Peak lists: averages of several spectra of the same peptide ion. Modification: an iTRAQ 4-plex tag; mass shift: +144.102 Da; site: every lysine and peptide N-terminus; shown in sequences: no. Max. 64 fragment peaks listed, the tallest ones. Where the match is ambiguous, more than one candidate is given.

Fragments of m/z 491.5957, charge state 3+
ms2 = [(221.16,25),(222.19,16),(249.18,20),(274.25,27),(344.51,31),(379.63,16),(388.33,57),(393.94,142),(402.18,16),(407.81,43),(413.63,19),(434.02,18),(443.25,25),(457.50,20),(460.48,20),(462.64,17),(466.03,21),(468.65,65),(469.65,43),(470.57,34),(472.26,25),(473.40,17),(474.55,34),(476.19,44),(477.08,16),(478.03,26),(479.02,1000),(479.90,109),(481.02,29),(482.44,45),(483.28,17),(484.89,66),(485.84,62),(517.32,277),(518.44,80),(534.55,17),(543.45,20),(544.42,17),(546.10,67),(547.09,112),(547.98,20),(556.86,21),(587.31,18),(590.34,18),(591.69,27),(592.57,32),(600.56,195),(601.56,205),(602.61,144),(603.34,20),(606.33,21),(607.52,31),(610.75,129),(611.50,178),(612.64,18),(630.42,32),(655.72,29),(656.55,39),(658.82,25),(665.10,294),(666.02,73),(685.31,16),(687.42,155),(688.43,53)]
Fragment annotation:
443.25,y(4)
687.42,y(6)
479.02,y(8)(2+)
600.56,y(10)(2+)
274.25,b(1)
388.33,b(2)
517.32,b(3)
630.42,b(4)
393.94,b(5)(2+)
601.56,b(9)(2+)
518.44,b(3) 13C
688.43,y(6) 13C
Suggested sequence: ENEIRPFGNPR 99%
Formula: C61[13C]3H101N20[15N]O19
Calculated mass: 1471.7654 Da
Backbone bonds with an ion: 7 of 10
Protein: Ferredoxin-dependent glutamate synthase 1, chloroplastic/mitochondrial (GLU1, Q9ZNZ7)
Protein positions: 366-376
Taxon: Arabidopsis thaliana
Residues whose order the peaks leave open: P6-F7, G8-N9, P10-R11

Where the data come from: The material is from Arabidopsis thaliana. Method used for fragmentation: CID. Fragment masses are of low resolution, good to about 0.5 m/z.